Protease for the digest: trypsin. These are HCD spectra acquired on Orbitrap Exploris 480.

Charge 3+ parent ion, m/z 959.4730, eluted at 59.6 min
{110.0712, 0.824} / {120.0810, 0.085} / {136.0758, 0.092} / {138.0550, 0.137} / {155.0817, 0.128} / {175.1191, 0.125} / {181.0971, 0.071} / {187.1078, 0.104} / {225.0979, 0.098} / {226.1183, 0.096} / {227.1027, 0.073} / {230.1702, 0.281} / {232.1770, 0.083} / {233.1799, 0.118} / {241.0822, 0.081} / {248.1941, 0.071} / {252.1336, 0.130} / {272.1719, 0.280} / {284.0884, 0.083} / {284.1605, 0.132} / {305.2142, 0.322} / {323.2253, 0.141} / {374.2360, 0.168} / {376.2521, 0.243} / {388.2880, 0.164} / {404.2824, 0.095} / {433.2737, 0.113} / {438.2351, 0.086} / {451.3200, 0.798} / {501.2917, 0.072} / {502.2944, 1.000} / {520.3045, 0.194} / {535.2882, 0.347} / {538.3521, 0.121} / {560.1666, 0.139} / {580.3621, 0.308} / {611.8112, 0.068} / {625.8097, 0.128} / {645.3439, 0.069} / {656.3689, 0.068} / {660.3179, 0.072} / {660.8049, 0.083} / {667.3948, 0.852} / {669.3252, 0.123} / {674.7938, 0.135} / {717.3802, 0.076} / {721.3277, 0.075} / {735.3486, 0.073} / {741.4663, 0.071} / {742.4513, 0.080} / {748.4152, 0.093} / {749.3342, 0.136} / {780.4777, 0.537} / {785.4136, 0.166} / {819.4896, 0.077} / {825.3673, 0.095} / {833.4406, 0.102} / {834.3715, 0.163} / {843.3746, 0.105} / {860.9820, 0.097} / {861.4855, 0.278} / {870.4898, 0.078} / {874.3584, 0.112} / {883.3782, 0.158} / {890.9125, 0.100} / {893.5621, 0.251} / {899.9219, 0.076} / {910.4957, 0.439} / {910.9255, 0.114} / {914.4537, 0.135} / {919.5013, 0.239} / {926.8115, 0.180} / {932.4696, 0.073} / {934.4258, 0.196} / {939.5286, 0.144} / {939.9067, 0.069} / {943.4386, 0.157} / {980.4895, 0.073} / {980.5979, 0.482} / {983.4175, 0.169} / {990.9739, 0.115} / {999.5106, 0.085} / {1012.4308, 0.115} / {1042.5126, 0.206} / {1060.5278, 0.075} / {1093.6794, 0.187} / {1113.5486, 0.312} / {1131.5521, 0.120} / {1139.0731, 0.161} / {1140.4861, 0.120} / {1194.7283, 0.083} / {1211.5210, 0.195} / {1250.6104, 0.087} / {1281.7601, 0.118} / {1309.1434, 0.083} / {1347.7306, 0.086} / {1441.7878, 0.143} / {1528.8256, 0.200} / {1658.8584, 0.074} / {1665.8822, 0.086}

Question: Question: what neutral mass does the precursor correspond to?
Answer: 2875.397 Da, calculated as (m/z − 1.00728) × 3.

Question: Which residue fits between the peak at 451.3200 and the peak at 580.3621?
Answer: A gap of 129.0421 fits glutamate (E), residue mass 129.0426.

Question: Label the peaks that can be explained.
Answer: 451.3200 y1, 580.3621 y2, 667.3948 y3, 780.4777 y4, 893.5621 y5, 980.5979 y6, 1093.6794 y7, 1194.7283 y8, 1281.7601 y9, 1441.7878 y10, 1528.8256 y11, 1665.8822 y12, 833.4406 y12++, 1139.0731 y18++, 376.2521 b1, 433.2737 b2, 1012.4308 b7, 1140.4861 b8, 1211.5210 b9, 674.7938 b10++, 502.2944 b3-H3PO4, 656.3689 b5-H3PO4, 785.4136 b6-H3PO4, 914.4537 b7-H3PO4, 1042.5126 b8-H3PO4, 1113.5486 b9-H3PO4, 1250.6104 b10-H3PO4, 625.8097 b10-H3PO4++, 669.3252 b11-H3PO4++, 749.3342 b12-H3PO4++, 843.3746 b14-H3PO4++, 899.9219 b15-H3PO4++, 939.9067 b15-H2O++, 943.4386 b16-H3PO4++, 983.4175 b16-H2O++, 926.8115 precursor-H3PO4+++, 155.0817 internal PG, 225.0979 internal HS, 110.0712 immonium H, 305.2142 whole tag

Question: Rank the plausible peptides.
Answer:
1. (+304.21)-AGS(+79.97)PGEEQAHSC(+57.02)STLSLLSEK(+304.21) | secure

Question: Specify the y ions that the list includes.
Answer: y1, y2, y3, y4, y5, y6, y7, y8, y9, y10, y11, y12 and y18.

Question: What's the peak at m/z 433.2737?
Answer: What appears at m/z 433.2737 is b2, namely the first 2 residues (AG), charge 1+.